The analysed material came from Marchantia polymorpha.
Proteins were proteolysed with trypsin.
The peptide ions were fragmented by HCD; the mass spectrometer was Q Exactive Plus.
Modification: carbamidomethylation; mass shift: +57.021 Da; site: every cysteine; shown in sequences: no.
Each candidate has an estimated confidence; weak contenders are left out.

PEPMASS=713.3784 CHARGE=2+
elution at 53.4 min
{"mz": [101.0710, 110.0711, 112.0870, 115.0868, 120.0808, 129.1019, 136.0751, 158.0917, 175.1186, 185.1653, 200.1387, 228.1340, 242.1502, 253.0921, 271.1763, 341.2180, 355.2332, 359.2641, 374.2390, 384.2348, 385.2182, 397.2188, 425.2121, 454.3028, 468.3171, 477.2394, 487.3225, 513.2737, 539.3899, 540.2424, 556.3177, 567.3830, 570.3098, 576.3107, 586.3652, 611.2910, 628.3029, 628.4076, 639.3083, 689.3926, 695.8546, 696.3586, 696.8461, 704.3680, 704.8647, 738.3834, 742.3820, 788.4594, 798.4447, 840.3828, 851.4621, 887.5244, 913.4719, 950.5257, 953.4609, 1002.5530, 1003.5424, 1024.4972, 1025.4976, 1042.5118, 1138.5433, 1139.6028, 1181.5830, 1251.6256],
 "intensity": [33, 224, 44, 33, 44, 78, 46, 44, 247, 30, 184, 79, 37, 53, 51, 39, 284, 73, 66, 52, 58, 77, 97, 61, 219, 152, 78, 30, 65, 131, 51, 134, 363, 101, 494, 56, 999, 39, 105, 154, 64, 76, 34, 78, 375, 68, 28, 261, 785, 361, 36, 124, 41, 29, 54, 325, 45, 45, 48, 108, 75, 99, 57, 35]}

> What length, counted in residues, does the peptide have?
Length: 12 residues.

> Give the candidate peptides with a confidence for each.
1. NIREDPDLANLR (confident, 99%)

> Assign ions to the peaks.
R-NH3 immonium: 112.0870
y1-NH3: 158.0917
y1: 175.1186
a2: 200.1387
b2: 228.1340
y2-NH3: 271.1763
b3: 384.2348
y3-NH3: 385.2182
b8++: 477.2394
b4: 513.2737
y5: 586.3652
b5: 628.3029
prec-H2O++: 704.3680
prec-NH3++: 704.8647
y7: 798.4447
b7: 840.3828
y8: 913.4719
b8: 953.4609
b9: 1024.4972
b9 M+1: 1025.4976
y9: 1042.5118
b10: 1138.5433
y10-NH3: 1181.5830
b11: 1251.6256

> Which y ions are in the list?
y1, y5, y7, y8 and y9.